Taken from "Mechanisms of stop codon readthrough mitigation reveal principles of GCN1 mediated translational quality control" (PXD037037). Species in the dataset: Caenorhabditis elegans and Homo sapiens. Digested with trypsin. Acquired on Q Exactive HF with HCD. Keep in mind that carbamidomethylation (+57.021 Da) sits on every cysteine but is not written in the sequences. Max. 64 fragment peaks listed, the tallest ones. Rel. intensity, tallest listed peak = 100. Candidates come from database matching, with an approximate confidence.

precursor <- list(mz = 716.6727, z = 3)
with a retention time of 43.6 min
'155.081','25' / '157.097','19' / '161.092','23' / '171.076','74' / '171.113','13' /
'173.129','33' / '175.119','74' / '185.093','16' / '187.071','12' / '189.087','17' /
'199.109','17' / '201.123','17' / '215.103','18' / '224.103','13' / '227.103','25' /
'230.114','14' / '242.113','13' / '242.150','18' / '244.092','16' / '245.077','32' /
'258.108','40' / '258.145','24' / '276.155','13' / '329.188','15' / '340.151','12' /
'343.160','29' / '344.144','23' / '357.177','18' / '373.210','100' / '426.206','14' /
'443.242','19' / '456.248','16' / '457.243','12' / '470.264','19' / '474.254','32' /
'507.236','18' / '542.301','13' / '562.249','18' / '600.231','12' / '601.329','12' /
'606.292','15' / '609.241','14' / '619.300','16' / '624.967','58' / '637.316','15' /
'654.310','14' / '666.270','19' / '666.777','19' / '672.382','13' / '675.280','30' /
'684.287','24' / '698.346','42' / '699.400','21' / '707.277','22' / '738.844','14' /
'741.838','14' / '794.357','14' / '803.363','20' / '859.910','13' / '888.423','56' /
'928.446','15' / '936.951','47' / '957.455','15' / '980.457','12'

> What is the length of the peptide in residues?
Residue count: 19.

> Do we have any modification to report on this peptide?
No, nothing to report.

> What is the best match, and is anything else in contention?
STSPGLEEGHHEHLYTPEK, 99%

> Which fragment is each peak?
161.092: a2; 171.076: b2-18; 189.087: b2; 224.103: internal SPG-18; 242.113: internal SPG; 258.108: b3-18; 258.145: y2-18; 276.155: y2; 343.160: internal TSPG; 373.210: y3; 456.248: y4-18; 474.254: y4; 619.300: y5-18; 624.967: y16^3+; 637.316: y5; 654.310: b7-18; 738.844: y12^2+; 794.357: y13-18^2+; 803.363: y13^2+; 859.910: y14^2+; 888.423: y15^2+; 928.446: y16-17^2+; 936.951: y16^2+; 980.457: y17^2+